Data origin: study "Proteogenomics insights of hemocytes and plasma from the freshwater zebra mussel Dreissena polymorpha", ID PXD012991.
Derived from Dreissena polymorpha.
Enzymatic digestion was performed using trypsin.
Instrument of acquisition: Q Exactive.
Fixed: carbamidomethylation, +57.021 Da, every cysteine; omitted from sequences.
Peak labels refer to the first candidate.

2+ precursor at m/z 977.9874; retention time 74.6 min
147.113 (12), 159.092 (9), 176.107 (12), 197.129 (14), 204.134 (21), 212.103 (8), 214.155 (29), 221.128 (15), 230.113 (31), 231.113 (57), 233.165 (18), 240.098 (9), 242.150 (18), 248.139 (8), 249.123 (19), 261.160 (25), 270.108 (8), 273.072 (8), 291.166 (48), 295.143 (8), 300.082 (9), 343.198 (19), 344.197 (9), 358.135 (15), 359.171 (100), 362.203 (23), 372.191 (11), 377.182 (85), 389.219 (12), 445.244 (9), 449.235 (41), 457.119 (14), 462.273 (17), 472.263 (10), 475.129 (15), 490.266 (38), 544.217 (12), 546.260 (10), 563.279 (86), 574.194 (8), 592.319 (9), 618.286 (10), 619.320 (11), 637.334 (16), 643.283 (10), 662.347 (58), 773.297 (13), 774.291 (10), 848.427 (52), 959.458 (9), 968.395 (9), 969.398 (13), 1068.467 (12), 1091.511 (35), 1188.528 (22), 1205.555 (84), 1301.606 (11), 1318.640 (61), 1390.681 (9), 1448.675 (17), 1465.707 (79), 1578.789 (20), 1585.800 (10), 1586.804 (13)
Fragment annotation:
147.113	y1
159.092	W immonium
204.134	y2
212.103	int(TQ-18)
214.155	int(QI-28)
221.128	a2
230.113	int(TQ)
231.113	b2-18
233.165	int(IF-28)
242.150	int(QI)
249.123	b2
261.160	int(IF)
291.166	y3
343.198	int(TQI)
344.197	y4-18
358.135	int(NNE)
359.171	b3-18
362.203	y4
372.191	int(VNSA)
377.182	b3
389.219	int(QIF)
449.235	y5
462.273	a4
490.266	b4
544.217	int(NNEW)
546.260	y10(2+)
563.279	y6
619.320	b5-18
637.334	b5
662.347	y7
848.427	y8
959.458	y9-18
1091.511	y10
1188.528	y11-17
1205.555	y11
1301.606	y12-17
1318.640	y12
1448.675	y13-17
1465.707	y13
1578.789	y14
Interpretation: FTQIFINNEWVNSASGK
Est. probability: 0.99
Modified residues: none
Monoisotopic mass: 1953.9585 Da
Intensity explained: 84%
Bonds covered: 14 of 16
Species: Dreissena polymorpha
Measured neutral mass: 1953.960 Da
Order not shown by the fragments: F1-T2, N8-E9